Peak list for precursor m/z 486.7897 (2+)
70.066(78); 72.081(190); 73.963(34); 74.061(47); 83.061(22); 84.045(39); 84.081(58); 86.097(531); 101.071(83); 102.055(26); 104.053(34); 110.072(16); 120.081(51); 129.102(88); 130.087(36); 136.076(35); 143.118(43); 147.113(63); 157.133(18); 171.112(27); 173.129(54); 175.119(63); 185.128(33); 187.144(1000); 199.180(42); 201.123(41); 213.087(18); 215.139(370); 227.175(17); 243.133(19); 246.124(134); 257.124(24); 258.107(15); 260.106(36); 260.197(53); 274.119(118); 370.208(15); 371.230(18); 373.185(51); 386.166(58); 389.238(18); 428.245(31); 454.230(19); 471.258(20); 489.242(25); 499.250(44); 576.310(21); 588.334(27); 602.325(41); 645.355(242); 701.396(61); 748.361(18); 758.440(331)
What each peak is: 147.113 -> y1 | 260.197 -> y2 | 389.238 -> y3 | 588.334 -> y5 | 645.355 -> y6 | 758.440 -> y7 | 215.139 -> b2 | 129.102 -> y1-H2O | 130.087 -> y1-NH3 | 371.230 -> y3-H2O | 74.061 -> a1 | 187.144 -> a2 | 143.118 -> LG-CO internal | 171.112 -> LG internal | 199.180 -> LL-CO internal | 227.175 -> LL internal | 243.133 -> EI internal | 257.124 -> GAQ internal | 258.107 -> QE internal | 370.208 -> LGAQ internal | 386.166 -> GAQE internal | 84.045 -> E-H2O immonium | 84.081 -> K-NH3 immonium | 86.097 -> L/I immonium | 101.071 -> Q immonium | 102.055 -> E immonium
Matches:
1. TLLGAQEIK | 99%
Modifications: none; Formula: C43H77N11O14; Precursor mass error: -0.3 ppm; Matched intensity: 72%; Cleavages seen: 6 of 8; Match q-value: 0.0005; Protein match: vesicle-fusing ATPase (NEMVEDRAFT_v1g245819, A7SK75); Organism: Nematostella vectensis; Measured neutral mass: 971.565 Da; Residues the ladder does not order: T1-L2, A5-Q6

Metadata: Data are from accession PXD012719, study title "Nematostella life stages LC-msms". Organism of origin: Nematostella vectensis. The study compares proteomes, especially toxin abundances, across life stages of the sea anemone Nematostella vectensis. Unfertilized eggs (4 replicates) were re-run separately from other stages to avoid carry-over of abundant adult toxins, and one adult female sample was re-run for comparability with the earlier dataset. enzyme=trypsin. Acquisition instrument: Q Exactive. Fragment m/z values are singly charged equivalents where a charge could be assigned, and as recorded otherwise.